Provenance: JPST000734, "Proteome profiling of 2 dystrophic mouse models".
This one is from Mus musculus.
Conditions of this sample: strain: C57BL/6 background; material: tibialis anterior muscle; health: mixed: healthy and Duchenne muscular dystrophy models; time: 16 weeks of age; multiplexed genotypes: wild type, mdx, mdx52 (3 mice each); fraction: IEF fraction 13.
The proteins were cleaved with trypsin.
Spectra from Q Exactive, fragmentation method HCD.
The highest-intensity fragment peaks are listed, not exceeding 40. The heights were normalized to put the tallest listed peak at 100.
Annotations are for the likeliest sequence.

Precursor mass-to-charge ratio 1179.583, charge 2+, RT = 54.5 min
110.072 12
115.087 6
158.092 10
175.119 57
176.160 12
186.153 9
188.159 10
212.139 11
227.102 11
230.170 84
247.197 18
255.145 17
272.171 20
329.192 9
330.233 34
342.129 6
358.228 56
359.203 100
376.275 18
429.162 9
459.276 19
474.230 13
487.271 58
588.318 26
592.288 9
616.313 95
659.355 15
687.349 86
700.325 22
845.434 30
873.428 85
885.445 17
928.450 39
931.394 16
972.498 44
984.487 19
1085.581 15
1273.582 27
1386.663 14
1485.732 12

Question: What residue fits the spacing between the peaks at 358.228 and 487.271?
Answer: The separation is 129.043, consistent with glutamate (E) at residue mass 129.043.

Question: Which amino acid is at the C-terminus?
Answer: Arginine, symbol R.

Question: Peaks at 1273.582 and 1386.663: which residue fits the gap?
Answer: Gap: 113.081 | Match: leucine or isoleucine (L/I) | Residue mass: 113.084

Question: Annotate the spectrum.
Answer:
y1 +R 175.119
y2 +P 272.171
y3 +S 359.203
y4 +D 474.230
y6 +PE 700.325
y8 +AC[+57.0215] 931.394
y12 1273.582
y13 +I 1386.663
y14 +V 1485.732
b1 +[+229.1629]-Q 358.228
b2 +E 487.271
b3 +E 616.313
b4 +A 687.349
b5 +W 873.428
b6 +V 972.498
b7 +I 1085.581
y1-NH3 158.092
y2-NH3 255.145
a1 330.233
a2 459.276
a3 588.318
a4 659.355
a5 845.434
int. PE 227.102
int. PED 342.129
int. PEDS 429.162
cleaved tag 230.170

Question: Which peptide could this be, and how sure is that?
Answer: [+229.1629]-QEEAWVIGSVVAC[+57.0215]PEDSPR (99%)

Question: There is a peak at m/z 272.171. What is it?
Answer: m/z 272.171 is identified as y2, representing the last 2 residues (PR), charge 1+.

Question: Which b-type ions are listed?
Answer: b1, b2, b3, b4, b5, b6 and b7.

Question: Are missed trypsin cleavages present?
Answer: No, none.

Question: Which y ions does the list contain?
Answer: y1, y2, y3, y4, y6, y8, y12, y13 and y14.